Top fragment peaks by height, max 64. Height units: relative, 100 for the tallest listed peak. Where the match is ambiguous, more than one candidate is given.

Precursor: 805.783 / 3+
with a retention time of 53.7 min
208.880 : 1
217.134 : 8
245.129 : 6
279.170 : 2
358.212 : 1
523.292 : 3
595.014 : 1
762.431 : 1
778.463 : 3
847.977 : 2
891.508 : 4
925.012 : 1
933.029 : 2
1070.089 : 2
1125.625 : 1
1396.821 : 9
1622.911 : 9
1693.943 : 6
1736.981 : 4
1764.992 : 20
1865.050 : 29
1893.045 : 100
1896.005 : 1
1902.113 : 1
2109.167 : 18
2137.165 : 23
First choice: SVPGRKAPPRPGPVPEAAQPFLF
Conf.: strong, 90%
Also possible: -
Modifications: none; Formula: C113H175N31O28; Calculated mass: 2414.3223 Da; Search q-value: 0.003; Species: Homo sapiens; Neutral mass: 2414.327 Da
Fragment annotation: internal PF-28 = 217.13, internal PF = 245.13, y2 = 279.17, internal PFL = 358.21, y4 = 523.29, b22^2 = 1125.63, b14 = 1396.82, b16 = 1622.91, b17 = 1693.94, a18 = 1736.98, b18 = 1764.99, a19 = 1865.05, b19 = 1893.05, a21 = 2109.17, b21 = 2137.17

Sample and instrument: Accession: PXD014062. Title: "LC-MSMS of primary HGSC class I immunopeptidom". The sample is from Homo sapiens. Experimental condition: material: ovarian tumor tissue; clinical group: high-grade serous ovarian carcinoma; extract: MHC class I immunoprecipitated peptides (W6/32). The spectra come from peptides that were not subjected to protease digestion. Data were collected on Q Exactive HF.